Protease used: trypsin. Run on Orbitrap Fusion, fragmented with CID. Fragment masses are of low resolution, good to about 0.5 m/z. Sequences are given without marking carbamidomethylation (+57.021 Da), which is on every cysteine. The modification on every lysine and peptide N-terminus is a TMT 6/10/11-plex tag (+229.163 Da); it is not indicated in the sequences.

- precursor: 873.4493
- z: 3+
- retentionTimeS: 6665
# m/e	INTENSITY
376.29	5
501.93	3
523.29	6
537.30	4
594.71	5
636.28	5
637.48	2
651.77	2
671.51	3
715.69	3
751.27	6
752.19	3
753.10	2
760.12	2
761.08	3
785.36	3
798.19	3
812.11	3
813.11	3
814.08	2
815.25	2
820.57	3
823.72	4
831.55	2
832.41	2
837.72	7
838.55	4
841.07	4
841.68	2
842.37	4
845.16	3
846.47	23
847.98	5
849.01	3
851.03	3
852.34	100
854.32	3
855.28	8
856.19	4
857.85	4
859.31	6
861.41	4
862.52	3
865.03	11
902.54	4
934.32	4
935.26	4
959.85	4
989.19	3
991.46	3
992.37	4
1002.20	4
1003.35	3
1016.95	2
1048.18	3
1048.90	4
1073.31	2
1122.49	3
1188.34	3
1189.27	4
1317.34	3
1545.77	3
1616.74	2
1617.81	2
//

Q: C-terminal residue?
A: Lysine (K)

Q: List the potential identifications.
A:
#1 QQM[+15.9949]QDIQAEIDAHNDIFK: confident, 99%

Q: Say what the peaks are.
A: y2 +FK at 523.29; y3 +I at 636.28; y5 +ND at 865.03; y7 +AH at 1073.31; y12 2+ at 815.25; b9 at 1317.34; b11 +ID at 1545.77; b12 +A at 1616.74; b14 2+ +HN at 934.32; b5-NH3 at 859.31; y3 M+1 at 637.48; b12 M+1 at 1617.81

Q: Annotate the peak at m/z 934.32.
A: The signal at m/z 934.32 is annotated b14 2+: the first 14 residues (QQMQDIQAEIDAHN), charge 2+.

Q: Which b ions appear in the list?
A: b9, b11, b12 and b14.

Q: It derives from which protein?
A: Utrophin (UTRN, P46939), residues 2490 to 2507.